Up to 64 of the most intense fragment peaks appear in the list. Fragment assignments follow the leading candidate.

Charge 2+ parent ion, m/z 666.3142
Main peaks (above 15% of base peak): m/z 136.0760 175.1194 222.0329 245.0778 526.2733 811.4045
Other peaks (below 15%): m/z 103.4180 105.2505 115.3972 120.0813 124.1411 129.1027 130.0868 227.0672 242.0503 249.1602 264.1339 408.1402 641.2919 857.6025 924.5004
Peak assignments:
175.1194 → y1 +R
526.2733 → y4 +HVD
641.2919 → y5 +D
811.4045 → y7 +GL
924.5004 → y8 +L
245.0778 → b2 +ED
408.1402 → b3 +Y
227.0672 → b2-H2O
136.0760 → Y immonium
Candidate peptides: {"EDYLGLDHVDR": "99%"}
Molecular formula: C57H86N16O21
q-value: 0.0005
Protein match: ubiquitinyl hydrolase 1 (SMACR_02643, A0A8S9A397)
Residues: 1137-1147
Taxon: Sordaria macrospora
Precursor neutral mass: 1330.614 Da
Residues whose order the peaks leave open: E1-D2, G5-L6, H8-D10

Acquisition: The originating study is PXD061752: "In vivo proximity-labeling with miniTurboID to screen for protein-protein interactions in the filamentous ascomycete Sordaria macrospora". The biological material was derived from Sordaria macrospora. Proximity labeling (BioID) with a smaller miniTurboID biotin ligase was tested in the filamentous fungus Sordaria macrospora, using the STRIPAK interactor SCI1 as bait. Strains expressing SCI1-TurboID, SCI1-miniTurboID (complementing a sci1 deletion) or free TurboID (control) were grown in three biological replicates, and biotinylated proteins were enriched and identified by label-free LC-MS. Sample details: material: mycelium, biotin affinity-enriched proteins; medium: Biomalt maize medium. Protein cleavage by trypsin. Mass spectrometer: Q Exactive HF. Fragments with a clear isotope pattern were recalculated as singly charged ions.